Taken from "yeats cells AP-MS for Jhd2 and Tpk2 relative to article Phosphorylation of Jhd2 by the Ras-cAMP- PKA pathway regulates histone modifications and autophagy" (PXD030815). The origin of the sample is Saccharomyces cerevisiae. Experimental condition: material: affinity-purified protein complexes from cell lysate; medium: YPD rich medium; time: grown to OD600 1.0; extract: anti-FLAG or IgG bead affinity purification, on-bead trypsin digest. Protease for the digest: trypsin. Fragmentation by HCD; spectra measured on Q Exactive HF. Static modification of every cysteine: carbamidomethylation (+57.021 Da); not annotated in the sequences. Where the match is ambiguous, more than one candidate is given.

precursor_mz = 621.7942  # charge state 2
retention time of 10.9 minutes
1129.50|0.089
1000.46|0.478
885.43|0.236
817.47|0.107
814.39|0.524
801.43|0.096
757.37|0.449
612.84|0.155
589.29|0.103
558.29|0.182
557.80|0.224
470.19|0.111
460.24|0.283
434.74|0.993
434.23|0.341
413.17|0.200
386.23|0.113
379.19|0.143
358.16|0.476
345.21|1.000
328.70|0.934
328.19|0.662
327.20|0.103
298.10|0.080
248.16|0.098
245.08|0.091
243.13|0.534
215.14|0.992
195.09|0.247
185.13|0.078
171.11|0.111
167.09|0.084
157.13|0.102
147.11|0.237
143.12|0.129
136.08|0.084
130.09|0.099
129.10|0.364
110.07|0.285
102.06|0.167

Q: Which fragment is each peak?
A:
- 102.06: imm. E
- 129.10: y_1-H2O+
- 130.09: y_1-NH3+
- 147.11: y_1+
- 215.14: a_2+
- 243.13: b_2+
- 245.08: ED internal
- 248.16: y_2+
- 327.20: y_3-H2O+
- 345.21: y_3+
- 358.16: b_3+
- 379.19: y_7++
- 413.17: PAED internal
- 460.24: y_4+
- 589.29: y_5+
- 757.37: y_7+
- 814.39: y_8+
- 885.43: y_9+
- 1000.46: y_10+
- 1129.50: y_11+

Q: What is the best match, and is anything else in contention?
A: LEDAGPAEDPTK
Confidence in the match: very strong